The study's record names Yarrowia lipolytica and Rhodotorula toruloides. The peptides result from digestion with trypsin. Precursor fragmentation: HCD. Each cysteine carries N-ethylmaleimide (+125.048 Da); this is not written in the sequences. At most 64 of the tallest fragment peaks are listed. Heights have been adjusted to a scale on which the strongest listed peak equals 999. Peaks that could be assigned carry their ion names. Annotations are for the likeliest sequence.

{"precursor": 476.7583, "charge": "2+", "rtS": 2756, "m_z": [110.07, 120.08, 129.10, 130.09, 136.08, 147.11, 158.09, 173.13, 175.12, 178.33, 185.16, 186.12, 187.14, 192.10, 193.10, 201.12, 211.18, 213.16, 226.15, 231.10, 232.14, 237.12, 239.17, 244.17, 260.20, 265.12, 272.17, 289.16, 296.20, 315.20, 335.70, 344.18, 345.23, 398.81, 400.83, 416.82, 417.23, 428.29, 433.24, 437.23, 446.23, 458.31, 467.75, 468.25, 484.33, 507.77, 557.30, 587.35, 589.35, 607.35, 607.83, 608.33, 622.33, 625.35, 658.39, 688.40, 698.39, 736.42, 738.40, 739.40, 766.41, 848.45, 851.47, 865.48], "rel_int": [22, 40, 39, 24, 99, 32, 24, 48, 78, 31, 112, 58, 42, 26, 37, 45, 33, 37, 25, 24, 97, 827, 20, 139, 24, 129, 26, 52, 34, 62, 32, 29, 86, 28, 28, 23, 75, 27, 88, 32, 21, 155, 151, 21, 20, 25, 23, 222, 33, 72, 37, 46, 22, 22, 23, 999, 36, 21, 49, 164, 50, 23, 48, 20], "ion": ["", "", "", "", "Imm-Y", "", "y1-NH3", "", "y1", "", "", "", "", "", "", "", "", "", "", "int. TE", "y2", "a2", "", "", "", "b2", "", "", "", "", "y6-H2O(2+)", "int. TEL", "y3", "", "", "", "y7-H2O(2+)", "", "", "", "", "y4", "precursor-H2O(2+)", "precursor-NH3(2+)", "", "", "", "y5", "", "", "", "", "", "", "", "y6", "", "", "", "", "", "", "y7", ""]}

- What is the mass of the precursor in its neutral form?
  Subtract 1.00728 from the m/z and multiply the result by 2: 951.502 Da.

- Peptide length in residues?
  The peptide is 8 residues long.

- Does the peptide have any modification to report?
  No modification to report.

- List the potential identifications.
    TYTELLGR, secure